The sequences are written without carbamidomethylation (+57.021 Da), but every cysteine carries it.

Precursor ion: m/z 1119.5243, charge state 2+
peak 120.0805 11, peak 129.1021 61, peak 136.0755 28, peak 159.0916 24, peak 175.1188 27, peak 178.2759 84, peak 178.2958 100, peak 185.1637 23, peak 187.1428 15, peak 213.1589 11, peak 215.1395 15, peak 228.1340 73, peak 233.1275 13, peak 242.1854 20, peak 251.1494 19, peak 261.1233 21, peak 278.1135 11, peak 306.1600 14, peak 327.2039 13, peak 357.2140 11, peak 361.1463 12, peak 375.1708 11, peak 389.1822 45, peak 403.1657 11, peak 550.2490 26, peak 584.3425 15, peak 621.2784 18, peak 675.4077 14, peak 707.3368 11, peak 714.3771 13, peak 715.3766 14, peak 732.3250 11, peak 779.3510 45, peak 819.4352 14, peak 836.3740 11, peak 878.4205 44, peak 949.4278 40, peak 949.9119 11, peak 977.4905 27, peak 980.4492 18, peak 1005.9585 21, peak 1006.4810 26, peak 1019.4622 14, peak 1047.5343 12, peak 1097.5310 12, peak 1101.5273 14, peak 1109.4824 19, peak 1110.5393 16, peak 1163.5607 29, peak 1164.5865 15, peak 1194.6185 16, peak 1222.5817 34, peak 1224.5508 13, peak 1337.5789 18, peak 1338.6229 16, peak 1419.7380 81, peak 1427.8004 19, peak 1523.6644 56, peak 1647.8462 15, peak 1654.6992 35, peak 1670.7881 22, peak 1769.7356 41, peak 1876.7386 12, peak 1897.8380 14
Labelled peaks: 175.1188 is y1, 228.1340 is b2, 306.1600 is y2, 357.2140 is LKD internal, 375.1708 is KDM internal, 403.1657 is LEC internal, 584.3425 is b5, 621.2784 is b11-NH3^2, 707.3368 is y5, 715.3766 is b6, 949.4278 is y15^2, 980.4492 is y7, 1005.9585 is y16^2, 1109.4824 is y8, 1110.5393 is p-H2O^2, 1222.5817 is y9, 1337.5789 is y10, 1523.6644 is y12, 1654.6992 is y13, 1769.7356 is y14, 1897.8380 is y15
Best hit: VQLKDMGEDLECLCQIMR
Match confidence: secure, 99%
Molecular formula: C91H156N26O31S4; Monoisotopic mass: 2237.0313 Da; Cleavages seen: 12 of 17; From protein: Eukaryotic translation initiation factor 4 gamma 2 (Eif4g2, Q62448); Protein positions: 242-259; Protein's organism: Mus musculus; Residues whose order the peaks leave open: V1-Q2, G7-E8, C12-L13, C14-I16

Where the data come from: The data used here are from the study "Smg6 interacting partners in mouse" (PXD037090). The sample material stems from Mus musculus. Sample details: material: chromatoid body from testis; genotype: Smg6 germ-cell conditional knockout (Ngn3-Cre); extract: DDX4 immunoprecipitation (chromatoid body isolation). Digestion was done with trypsin. Recorded with HCD fragmentation (instrument: LTQ Orbitrap Elite).